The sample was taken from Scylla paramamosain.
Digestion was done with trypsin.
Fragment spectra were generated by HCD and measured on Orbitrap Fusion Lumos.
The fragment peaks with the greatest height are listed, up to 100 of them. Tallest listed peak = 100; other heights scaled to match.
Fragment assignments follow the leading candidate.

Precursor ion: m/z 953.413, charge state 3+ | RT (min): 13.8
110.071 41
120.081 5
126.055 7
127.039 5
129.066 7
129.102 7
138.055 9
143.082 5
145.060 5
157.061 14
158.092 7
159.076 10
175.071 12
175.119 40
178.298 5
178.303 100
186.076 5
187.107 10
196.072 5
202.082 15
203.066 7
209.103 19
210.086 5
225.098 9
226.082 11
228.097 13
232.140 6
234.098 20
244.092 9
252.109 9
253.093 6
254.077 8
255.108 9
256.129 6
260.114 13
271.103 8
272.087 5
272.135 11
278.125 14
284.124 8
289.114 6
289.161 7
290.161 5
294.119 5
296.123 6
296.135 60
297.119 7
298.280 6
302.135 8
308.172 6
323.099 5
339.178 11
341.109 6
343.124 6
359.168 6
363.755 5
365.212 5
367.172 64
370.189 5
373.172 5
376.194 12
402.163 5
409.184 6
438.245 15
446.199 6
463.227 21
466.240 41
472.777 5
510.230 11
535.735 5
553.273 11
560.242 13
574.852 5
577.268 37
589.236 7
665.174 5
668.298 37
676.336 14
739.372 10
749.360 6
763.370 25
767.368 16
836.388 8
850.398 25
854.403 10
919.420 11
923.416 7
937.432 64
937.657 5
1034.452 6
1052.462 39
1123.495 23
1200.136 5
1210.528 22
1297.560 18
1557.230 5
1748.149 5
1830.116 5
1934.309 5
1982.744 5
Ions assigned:
ion	m/z
y1	175.119
y2	289.161
y3	376.194
y4	463.227
y5	577.268
y6	676.336
y7	763.370
y8	850.398
y9	937.432
y10	1052.462
y11	1123.495
y12	1210.528
y13	1297.560
b2	159.076
b3	296.135
b4	367.172
b5	466.240
b6	553.273
b7	668.298
b8	767.368
b9	854.403
y1-NH3	158.092
y2-NH3	272.135
y3-NH3	359.168
y4-NH3	446.199
y5-NH3	560.242
y9-H2O	919.420
y10-H2O	1034.452
b3-H2O	278.125
b8-H2O	749.360
b9-H2O	836.388
b10-H2O	923.416
a4	339.178
a5	438.245
a8	739.372
GS internal	145.060
SS-H2O internal	157.061
SS internal	175.071
VS internal	187.107
SN internal	202.082
SD internal	203.066
HA internal	209.103
SSN-H2O internal	271.103
VSD-H2O internal	284.124
SSN internal	289.114
VSD internal	302.135
HAV internal	308.172
AVSD internal	373.172
immonium H	110.071
Assignment: GTHAVSDVSSTGSSSSNSSADSSSVNSSNR (almost certain, 99%)
PTMs: none; Molecular formula: C107H176N38O54; Matched intensity: 67%; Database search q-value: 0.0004; From protein: RanBD1 domain-containing protein (O3P69_002865, A0AAW0UT05); Protein positions: 82-111; Protein's organism: Scylla paramamosain; Neutral mass: 2857.217 Da; Order not fixed by the main ion series: G1-T2, S10-N17